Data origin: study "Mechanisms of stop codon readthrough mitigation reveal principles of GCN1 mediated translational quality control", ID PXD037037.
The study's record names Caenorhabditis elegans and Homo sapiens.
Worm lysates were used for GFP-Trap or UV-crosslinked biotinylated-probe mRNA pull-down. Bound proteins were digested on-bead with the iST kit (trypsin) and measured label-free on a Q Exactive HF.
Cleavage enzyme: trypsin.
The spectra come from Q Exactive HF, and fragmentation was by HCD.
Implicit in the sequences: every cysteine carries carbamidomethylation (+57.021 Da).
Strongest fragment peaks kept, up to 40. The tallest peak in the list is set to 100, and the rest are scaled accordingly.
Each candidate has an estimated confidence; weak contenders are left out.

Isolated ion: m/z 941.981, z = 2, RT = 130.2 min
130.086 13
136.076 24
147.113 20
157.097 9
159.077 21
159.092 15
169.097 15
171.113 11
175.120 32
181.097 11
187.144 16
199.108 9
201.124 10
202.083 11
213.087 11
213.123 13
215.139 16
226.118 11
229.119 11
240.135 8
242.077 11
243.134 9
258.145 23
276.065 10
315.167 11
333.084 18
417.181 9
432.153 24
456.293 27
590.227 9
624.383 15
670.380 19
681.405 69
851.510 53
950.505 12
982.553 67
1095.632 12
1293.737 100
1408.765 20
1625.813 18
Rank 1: SAVGCDPTIMGIGPAPAIR
P(correct): 0.99
PTMs: only the fixed ones
Elemental formula: C80H135N23O25S2
Share of listed intensity explained: 79%
Bonds covered: 12 of 18
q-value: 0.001
Taxon: Caenorhabditis elegans
Precursor neutral mass: 1881.947 Da
Order not shown by the fragments: S1-A2, P7-T8, G11-I12, P14-A15, P16-I18
What each peak is: 157.097: internal-VG, 159.077: b2, 169.097: internal-PA, 171.113: internal-AV, 175.120: y1, 181.097: internal-PT-18, 187.144: internal-TI-28, 199.108: internal-PT, 213.087: internal-DP, 215.139: internal-TI, 226.118: internal-GPA, 240.135: b3-18, 258.145: b3, 276.065: internal-CD, 315.167: b4, 333.084: internal-GCD, 432.153: internal-VGCD, 456.293: y4, 590.227: b6, 624.383: y6, 681.405: y7, 851.510: y9, 982.553: y10, 1095.632: y11, 1293.737: y13, 1408.765: y14, 1625.813: y16